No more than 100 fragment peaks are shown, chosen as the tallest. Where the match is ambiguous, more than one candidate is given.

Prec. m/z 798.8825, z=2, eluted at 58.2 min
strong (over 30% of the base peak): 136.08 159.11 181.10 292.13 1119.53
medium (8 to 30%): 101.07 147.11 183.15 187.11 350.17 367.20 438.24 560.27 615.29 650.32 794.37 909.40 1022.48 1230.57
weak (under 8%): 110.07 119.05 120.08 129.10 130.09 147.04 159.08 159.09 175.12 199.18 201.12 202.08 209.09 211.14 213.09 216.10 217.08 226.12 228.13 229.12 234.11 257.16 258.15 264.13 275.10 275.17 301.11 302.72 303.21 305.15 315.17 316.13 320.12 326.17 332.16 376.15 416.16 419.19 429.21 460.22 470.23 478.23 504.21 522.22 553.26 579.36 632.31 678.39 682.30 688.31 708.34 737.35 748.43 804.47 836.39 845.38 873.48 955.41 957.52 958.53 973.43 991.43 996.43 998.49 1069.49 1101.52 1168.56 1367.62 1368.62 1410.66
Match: SVYQPIDGSPDYQK
ID confidence: 0.99
Error: +2.3 ppm; Intensity explained: 77%; Neutral mass: 1595.750 Da; Order taken from the database: S1-V2
Matched peaks: 101.07: immonium Q, 129.10: y1-H2O, 130.09: y1-NH3, 136.08: immonium Y, 147.11: y1, 159.11: a2, 183.15: int(PI-CO), 187.11: b2, 201.12: int(ID-CO), 211.14: int(PI), 213.09: int(PD), 226.12: int(QP), 229.12: int(ID), 257.16: y2-H2O, 258.15: y2-NH3, 264.13: int(YQ-CO), 275.17: y2, 292.13: int(YQ), 326.17: int(PID), 332.16: b3-H2O, 350.17: b3, 376.15: int(PDY), 438.24: y3, 460.22: b4-H2O, 470.23: int(PIDGS), 478.23: b4, 504.21: int(PDYQ), 553.26: y4, 560.27: y10 2+, 615.29: y11-H2O 2+, 632.31: y5-H2O, 650.32: y5, 737.35: y6, 794.37: y7, 909.40: y8, 1022.48: y9, 1101.52: y10-H2O, 1119.53: y10, 1230.57: y11-NH3, 1410.66: y12

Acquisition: Taxon: Homo sapiens. Experimental condition: material: saliva; clinical group: healthy; fraction: 8. Fragmentation technique: HCD.